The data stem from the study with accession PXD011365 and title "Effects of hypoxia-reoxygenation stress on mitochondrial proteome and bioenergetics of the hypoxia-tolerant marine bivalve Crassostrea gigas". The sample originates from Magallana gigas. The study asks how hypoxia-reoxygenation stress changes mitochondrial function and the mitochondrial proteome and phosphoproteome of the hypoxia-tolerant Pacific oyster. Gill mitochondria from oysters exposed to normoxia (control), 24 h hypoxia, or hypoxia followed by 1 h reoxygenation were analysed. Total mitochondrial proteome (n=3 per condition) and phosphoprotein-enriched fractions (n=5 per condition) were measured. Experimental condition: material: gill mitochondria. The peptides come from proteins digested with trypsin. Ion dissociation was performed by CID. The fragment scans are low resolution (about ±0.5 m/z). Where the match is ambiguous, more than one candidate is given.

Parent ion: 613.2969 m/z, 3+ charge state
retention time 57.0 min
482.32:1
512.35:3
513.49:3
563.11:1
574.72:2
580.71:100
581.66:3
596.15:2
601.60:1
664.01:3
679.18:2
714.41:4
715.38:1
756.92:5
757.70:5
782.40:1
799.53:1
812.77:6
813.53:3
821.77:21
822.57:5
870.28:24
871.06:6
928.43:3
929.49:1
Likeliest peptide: VPEGVNWKDVSDYAMK 75%; VPEGVNWKDVSDFAM[Oxidation]K 25%
The evidence is split between these peptides.
Peak identities (top candidate):
mz,ion
512.35,y4+
513.49,b9++
580.71,y15+++
664.01,b12++
714.41,y6+
715.38,y6+ isotope
756.92,y13++
821.77,y14++
870.28,y15++
928.43,y8+
929.49,y8+ isotope